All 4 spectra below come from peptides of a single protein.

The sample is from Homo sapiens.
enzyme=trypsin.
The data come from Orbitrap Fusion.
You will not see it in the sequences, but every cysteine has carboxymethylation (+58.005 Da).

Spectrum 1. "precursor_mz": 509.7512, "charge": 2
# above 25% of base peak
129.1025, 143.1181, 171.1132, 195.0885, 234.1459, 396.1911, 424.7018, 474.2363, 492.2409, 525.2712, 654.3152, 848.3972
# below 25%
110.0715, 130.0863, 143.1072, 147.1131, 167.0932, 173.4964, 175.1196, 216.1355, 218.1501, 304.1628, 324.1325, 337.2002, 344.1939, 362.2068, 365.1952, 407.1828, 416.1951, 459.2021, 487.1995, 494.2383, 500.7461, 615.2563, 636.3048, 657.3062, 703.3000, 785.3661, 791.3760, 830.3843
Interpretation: AVGHEYQSK, probability 0.99
Peak assignments:
143.12,a2
424.70,y7++
848.40,y7
654.32,y5
396.19,y6++
129.10,y1-H2O
234.15,y2
525.27,y4
171.11,b2
195.09,int(GH)
474.24,y8++
147.11,y1
791.38,y6
324.13,int(GHE)
657.31,b6
110.07,imm(H)
167.09,int(GH-CO)
130.09,y1-NH3
494.24,b5
487.20,int(GHEY)
362.21,y3
636.30,y5-H2O
337.20,a4
216.14,y2-H2O
365.20,b4
785.37,b7
830.38,y7-H2O
500.75,p-H2O++
344.19,y3-H2O

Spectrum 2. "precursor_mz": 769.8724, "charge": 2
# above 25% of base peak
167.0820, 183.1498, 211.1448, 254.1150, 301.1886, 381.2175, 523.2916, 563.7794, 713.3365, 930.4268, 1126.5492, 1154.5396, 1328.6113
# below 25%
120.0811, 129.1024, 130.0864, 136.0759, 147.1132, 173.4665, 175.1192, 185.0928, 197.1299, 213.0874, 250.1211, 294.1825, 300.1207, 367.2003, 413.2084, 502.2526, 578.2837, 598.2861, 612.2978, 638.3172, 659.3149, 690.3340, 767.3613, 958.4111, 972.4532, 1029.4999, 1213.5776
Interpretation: LPS[Formyl]SPVYEDAASFK, probability 0.85
Peak assignments:
1126.55,y10
713.34,y13++
930.43,y8
183.15,a2
1328.61,y12
211.14,b2
523.29,y5
563.78,y10++
167.08,int(SP-H2O)
381.22,y3
129.10,y1-H2O
120.08,imm(F)
1029.50,y9
136.08,imm(Y)
147.11,y1
300.12,int(PS[Formyl]S)
767.36,y7
130.09,y1-NH3
413.21,b4
185.09,int(SP)
294.18,y2
213.09,int(PS[Formyl])
638.32,y6
1213.58,y11
598.29,y11-H2O++
197.13,int(PV)

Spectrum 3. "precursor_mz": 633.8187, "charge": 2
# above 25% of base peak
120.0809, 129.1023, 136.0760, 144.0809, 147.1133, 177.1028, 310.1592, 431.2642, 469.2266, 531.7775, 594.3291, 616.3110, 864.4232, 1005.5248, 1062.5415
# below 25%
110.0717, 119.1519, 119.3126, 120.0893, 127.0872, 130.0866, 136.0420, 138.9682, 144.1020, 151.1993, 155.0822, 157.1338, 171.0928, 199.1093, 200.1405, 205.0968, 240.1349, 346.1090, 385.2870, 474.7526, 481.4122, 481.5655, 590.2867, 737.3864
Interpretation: GFGGK[Biotin]YGVQK, probability 0.90
Peak assignments:
177.10,a2
594.33,y5
1062.54,y8
129.10,y1-H2O
147.11,y1
120.08,imm(F)
431.26,y4
136.08,imm(Y)
1005.52,y7
531.78,y8++
469.23,int(GGK[Biotin])
205.10,b2
130.09,y1-NH3
474.75,y6++

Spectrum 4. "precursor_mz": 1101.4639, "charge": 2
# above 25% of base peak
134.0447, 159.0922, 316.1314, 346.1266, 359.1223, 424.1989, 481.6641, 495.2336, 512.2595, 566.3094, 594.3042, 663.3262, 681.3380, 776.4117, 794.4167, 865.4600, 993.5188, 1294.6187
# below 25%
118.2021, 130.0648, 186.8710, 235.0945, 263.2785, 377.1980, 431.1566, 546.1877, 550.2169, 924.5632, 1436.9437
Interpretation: ASAGHAVSIAQDDAGADDWETD, probability 0.99
Peak assignments:
594.30,b7
159.09,imm(W)
776.41,b9-H2O
495.23,b6
316.13,int(WE)
865.46,b10
794.42,b9
681.34,b8
346.13,y3-H2O
566.31,a7
424.20,b5
1294.62,b14
134.04,y1
663.33,b8-H2O
359.12,int(QDD)
993.52,b11
546.19,int(DDWE)
431.16,int(DWE)
235.09,y2
550.22,y4

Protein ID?
Src substrate cortactin (CTTN, Q14247).

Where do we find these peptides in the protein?
ASAGHAVSIAQDDAGADDWETD (4-25), AVGHEYQSK (99-107), GFGGKYGVQK (305-314), LPSSPVYEDAASFK (415-428).

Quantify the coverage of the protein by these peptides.
The covered part amounts to 55 of 550 residues (10%).